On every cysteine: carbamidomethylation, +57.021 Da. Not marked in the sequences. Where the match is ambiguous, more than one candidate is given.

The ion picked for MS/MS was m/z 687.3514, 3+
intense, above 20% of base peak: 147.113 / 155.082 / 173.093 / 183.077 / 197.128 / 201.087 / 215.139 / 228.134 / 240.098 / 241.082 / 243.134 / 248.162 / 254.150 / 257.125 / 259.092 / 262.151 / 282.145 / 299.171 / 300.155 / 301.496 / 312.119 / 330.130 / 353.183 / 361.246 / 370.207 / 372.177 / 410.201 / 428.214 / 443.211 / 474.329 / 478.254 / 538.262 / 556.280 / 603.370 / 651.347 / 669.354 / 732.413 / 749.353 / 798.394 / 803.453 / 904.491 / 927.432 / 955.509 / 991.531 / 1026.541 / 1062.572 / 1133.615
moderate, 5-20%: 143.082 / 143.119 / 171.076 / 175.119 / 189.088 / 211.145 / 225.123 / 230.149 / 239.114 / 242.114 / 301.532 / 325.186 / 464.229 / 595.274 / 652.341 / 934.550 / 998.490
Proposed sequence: EAVQQIEEAASTAEELLTK
Est. probability: 0.99
Could also be: -
Calculated mass: 2059.0321 Da; Precursor mass error: +0.1 ppm; Explained intensity: 78%; Protein: Large Ala/Glu-rich protein (OGH68_25180, A0ABY6IBR4); Position in protein: 470-488; Observed mass: 2059.032 Da
Labelled peaks: AA internal (143.08), y1 (147.11), ST-H2O internal (171.08), a2 (173.09), b2-H2O (183.08), ST internal (189.09), LT-H2O internal (197.13), b2 (201.09), LT internal (215.14), IE-H2O internal (225.12), VQ internal (228.13), y2-H2O (230.15), EE-H2O internal (241.08), IE internal (243.13), y2 (248.16), QQ internal (257.13), EE internal (259.09), b3-H2O (282.15), AVQ internal (299.17), b3 (300.16), EEA-H2O internal (312.12), EEA internal (330.13), y3 (361.25), QQI internal (370.21), IEE internal (372.18), b4-H2O (410.20), b4 (428.21), IEEA internal (443.21), y4 (474.33), b5-H2O (538.26), b5 (556.28), y5 (603.37), b6-H2O (651.35), b6-NH3 (652.34), b6 (669.35), y6 (732.41), b7 (798.39), y7 (803.45), y8 (904.49), b8 (927.43), y9 (991.53), b9 (998.49), y10 (1062.57), y11 (1133.62)

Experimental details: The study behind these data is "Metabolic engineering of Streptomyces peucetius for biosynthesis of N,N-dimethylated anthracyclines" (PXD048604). Sample from Streptomyces peucetius subsp. caesius. Digestion: trypsin. The measurements used Q Exactive HF as the mass spectrometer and HCD for fragmentation.